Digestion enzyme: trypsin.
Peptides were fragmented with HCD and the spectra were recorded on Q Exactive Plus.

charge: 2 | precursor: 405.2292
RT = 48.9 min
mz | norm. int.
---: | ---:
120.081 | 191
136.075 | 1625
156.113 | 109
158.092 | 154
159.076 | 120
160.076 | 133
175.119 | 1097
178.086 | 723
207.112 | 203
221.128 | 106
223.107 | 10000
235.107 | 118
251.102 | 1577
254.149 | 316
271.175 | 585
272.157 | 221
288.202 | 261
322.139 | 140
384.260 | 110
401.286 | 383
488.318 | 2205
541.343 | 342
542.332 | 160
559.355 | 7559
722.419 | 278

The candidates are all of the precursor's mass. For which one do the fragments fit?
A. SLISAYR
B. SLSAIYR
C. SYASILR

The peptide is SYASILR (C). Matched b and y ion counts: 2 for A, 2 for B and 8 for C.

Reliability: very strong
Assigned peaks: imm. Y at 136.075 | y1-NH3 at 158.092 | int. AS at 159.076 | y1 at 175.119 | int. YA-CO at 207.112 | a2 at 223.107 | int. YA at 235.107 | b2 at 251.102 | y2-NH3 at 271.175 | y2 at 288.202 | b3 at 322.139 | y3-NH3 at 384.260 | y3 at 401.286 | y4 at 488.318 | y5-H2O at 541.343 | y5-NH3 at 542.332 | y5 at 559.355 | y6 at 722.419